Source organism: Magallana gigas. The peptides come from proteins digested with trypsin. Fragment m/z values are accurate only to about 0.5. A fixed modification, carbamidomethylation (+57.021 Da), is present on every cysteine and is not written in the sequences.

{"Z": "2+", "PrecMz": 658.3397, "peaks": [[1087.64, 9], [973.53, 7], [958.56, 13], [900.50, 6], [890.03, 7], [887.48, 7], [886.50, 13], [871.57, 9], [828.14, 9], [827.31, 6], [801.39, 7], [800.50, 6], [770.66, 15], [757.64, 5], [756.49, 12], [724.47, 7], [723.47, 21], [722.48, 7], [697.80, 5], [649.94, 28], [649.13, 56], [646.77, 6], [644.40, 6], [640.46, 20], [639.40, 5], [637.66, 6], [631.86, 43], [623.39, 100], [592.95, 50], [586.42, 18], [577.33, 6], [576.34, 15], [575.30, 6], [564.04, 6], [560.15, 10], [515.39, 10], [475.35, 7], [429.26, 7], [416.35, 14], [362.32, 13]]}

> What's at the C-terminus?
Arginine, i.e. R.

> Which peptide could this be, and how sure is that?
* MPESDVAAVIQR, probability 99%

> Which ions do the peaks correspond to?
- p-H2O(2+), 649.13
- y11(2+), 592.95
- y6-NH3, 640.46
- y5, 586.42
- y3, 416.35
- y9, 958.56
- y7, 756.49
- b5, 560.15
- y4, 515.39
- y8, 871.57
- y10, 1087.64
- b8, 801.39
- b9, 900.50
- y7 iso1, 757.64
- y6-H2O, 639.40

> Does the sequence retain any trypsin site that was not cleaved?
Count: 0.

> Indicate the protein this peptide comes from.
Sorting nexin-33 (CGI_10012219, K1PNG7), residues 581 to 592; it is shared, with other genes numbering 3.

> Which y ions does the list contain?
y3, y4, y5, y7, y8, y9, y10 and y11.